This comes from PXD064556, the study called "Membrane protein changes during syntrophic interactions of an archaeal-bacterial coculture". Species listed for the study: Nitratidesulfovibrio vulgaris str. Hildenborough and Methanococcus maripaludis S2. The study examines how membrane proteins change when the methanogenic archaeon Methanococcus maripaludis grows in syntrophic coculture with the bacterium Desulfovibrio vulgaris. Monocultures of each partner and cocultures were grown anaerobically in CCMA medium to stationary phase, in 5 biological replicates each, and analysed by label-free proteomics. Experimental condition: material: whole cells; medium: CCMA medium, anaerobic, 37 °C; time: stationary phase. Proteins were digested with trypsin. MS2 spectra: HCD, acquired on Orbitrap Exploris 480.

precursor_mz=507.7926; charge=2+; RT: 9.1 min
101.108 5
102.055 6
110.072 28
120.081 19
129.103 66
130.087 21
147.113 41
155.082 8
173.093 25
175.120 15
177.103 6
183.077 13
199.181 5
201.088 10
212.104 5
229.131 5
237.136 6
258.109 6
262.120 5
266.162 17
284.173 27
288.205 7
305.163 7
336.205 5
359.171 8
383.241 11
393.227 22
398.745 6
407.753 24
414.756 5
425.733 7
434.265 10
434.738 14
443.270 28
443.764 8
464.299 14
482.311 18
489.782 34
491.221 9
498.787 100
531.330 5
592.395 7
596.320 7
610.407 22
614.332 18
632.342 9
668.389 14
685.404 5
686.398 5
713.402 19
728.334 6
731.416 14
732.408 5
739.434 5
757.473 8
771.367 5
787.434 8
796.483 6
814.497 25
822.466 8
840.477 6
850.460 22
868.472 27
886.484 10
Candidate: EAGFKVVHK 99%
Mods: none
Molecular formula: C47H75N13O12
Precursor error: +4.8 ppm
Backbone bonds with an ion: 8 of 8
Protein match: Amino acid ABC transporter, periplasmic amino acid-binding protein (DVU_1238, Q72CP5)
Species: Nitratidesulfovibrio vulgaris
Residues whose order the peaks leave open: none
Annotated peaks:
147.11 → y1
284.17 → y2
383.24 → y3
482.31 → y4
610.41 → y5
757.47 → y6
814.50 → y7
407.75 → y7++
443.27 → y8++
201.09 → b2
258.11 → b3
632.34 → b6
731.42 → b7
868.47 → b8
434.74 → b8++
129.10 → y1-H2O
130.09 → y1-NH3
266.16 → y2-H2O
464.30 → y4-H2O
183.08 → b2-H2O
614.33 → b6-H2O
713.40 → b7-H2O
850.46 → b8-H2O
425.73 → b8-H2O++
102.06 → a1
173.09 → a2
840.48 → a8
498.79 → prec-H2O++
237.14 → VH internal
336.21 → VVH internal
101.11 → imm. K
110.07 → imm. H
120.08 → imm. F